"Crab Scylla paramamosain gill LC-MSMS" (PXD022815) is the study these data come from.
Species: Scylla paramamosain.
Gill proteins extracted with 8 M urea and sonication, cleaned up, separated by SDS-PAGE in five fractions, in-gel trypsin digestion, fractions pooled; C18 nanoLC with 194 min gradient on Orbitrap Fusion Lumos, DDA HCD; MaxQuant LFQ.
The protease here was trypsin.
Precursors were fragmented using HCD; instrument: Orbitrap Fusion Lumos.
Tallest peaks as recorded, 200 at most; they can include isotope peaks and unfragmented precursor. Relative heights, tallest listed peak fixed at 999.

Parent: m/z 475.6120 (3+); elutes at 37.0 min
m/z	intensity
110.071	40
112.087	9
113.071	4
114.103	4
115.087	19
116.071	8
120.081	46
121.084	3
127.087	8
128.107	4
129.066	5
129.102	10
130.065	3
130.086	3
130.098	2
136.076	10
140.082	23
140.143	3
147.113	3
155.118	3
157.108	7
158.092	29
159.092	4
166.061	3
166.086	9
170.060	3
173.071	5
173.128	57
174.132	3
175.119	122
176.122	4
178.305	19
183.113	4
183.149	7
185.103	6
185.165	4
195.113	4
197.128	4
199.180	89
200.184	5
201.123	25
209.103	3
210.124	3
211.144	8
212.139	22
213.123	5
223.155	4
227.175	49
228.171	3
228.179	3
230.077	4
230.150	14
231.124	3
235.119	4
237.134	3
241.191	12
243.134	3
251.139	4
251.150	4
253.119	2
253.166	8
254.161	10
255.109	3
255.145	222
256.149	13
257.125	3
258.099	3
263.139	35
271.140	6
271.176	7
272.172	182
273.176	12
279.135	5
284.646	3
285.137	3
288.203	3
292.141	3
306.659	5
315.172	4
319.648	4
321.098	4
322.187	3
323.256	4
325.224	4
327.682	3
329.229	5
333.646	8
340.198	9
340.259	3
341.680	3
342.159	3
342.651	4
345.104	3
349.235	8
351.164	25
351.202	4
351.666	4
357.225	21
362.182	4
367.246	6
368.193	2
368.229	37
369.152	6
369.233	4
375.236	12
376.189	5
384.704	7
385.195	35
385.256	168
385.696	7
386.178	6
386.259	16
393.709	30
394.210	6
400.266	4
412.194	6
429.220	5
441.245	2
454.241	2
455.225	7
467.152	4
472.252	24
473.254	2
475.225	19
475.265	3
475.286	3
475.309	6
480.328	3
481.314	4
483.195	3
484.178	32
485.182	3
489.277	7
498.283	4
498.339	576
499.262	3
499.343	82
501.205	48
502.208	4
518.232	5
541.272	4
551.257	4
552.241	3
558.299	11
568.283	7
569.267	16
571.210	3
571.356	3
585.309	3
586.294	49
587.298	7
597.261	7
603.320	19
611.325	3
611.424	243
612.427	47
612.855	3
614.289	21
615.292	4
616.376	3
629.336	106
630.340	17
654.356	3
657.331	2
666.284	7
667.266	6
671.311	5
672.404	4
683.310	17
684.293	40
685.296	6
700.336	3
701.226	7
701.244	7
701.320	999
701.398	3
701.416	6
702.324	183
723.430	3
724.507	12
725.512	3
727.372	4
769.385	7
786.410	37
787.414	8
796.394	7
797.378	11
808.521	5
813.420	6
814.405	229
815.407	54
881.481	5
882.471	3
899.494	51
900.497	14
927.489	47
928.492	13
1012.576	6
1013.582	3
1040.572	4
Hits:
- SLRDNDLIILPR (prob. 99%)
Mods: none
Mass error: -0.4 ppm
Matched intensity: 80%
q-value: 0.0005
Measured neutral mass: 1423.814 Da
Termini: one end was not made by the enzyme
Order taken from the database: S1-L2
Peak assignments: 175.119: y_1, 272.172: y_2, 385.256: y_3, 498.339: y_4, 611.424: y_5, 724.507: y_6, 612.855: y_10(2+), 201.123: b_2, 357.225: b_3, 472.252: b_4, 586.294: b_5, 701.320: b_6, 351.164: b_6(2+), 814.405: b_7, 927.489: b_8, 1040.572: b_9, 157.108: y_1-H2O, 158.092: y_1-NH3, 254.161: y_2-H2O, 255.145: y_2-NH3, 367.246: y_3-H2O, 368.229: y_3-NH3, 480.328: y_4-H2O, 481.314: y_4-NH3, 183.113: b_2-H2O, 340.198: b_3-NH3, 454.241: b_4-H2O, 455.225: b_4-NH3, 568.283: b_5-H2O, 569.267: b_5-NH3, 284.646: b_5-H2O(2+), 285.137: b_5-NH3(2+), 683.310: b_6-H2O, 684.293: b_6-NH3, 342.159: b_6-H2O(2+), 342.651: b_6-NH3(2+), 796.394: b_7-H2O, 797.378: b_7-NH3, 173.128: a_2, 329.229: a_3, 558.299: a_5, 786.410: a_7, 899.494: a_8, 1012.576: a_9, 183.149: int(LP-CO), 199.180: int(LI-CO), 211.144: int(LP), 227.175: int(LI), 230.077: int(DN), 340.259: int(LII), 345.104: int(DND), 386.178: int(RDN), 499.262: int(LRDN), 501.205: int(RDND), 112.087: Imm-R-NH3, 174.132: a_2 isotope, 176.122: y_1 isotope, 200.184: int(LI-CO) isotope, 228.179: int(LI) isotope, 256.149: y_2-NH3 isotope, 273.176: y_2 isotope, 351.666: b_6(2+) isotope, 369.233: y_3-NH3 isotope, 386.259: y_3 isotope, 473.254: b_4 isotope, 499.343: y_4 isotope, 502.208: int(RDND) isotope, 587.298: b_5 isotope, 612.427: y_5 isotope, 685.296: b_6-NH3 isotope, 702.324: b_6 isotope, 725.512: y_6 isotope, 787.414: a_7 isotope, 815.407: b_7 isotope, 900.497: a_8 isotope, 928.492: b_8 isotope, 1013.582: a_9 isotope